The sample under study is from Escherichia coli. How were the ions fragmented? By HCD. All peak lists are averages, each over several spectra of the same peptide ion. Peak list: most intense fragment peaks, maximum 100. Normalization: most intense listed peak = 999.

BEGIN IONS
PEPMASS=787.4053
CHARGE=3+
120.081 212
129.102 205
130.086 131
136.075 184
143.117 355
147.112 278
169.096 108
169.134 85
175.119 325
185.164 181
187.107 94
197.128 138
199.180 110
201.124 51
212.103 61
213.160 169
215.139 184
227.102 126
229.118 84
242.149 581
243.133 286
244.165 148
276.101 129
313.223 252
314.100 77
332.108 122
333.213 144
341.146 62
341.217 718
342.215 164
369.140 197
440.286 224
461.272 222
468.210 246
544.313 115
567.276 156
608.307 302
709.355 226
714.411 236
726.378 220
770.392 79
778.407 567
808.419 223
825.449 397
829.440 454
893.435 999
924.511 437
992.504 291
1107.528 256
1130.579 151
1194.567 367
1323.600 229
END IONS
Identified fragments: y8 893.435; b4 341.217; b3 242.149; y7 778.407; y8-CH4SO 829.440; b10 924.511; b9 825.449; y11 1194.567; a2 143.117; y5 608.307; y9 992.504; internal LE 243.133; y1 147.112; y10 1107.528; a4 313.223; y7-CH4SO 714.411; y12 1323.600; b8-NH3 709.355; b5 440.286; b9-NH3 808.419; y4 461.272; b8 726.378; y1-H2O 129.102; internal LE-CO 215.139; internal VL-CO 185.164; internal VL 213.160; b4 iso1 342.215; y11-CH4SO 1130.579; y3 333.213; y1-NH3 130.086; internal M[Oxidation]Q 276.101; internal ESD 332.108; y5-CH4SO 544.313; internal SV-H2O 169.096; internal SV 187.107; internal ESD-H2O 314.100
Candidates, best first:
1) VAAVVNN[Deamidated]GVVLESDVDGLM[Oxidation]QSVK (favoured)
2) VAAVVN[Deamidated]NGVVLESDVDGLM[Oxidation]QSVK (outside chance)
From protein: Chaperone SurA (surA, P0ABZ6)
Organism: Escherichia coli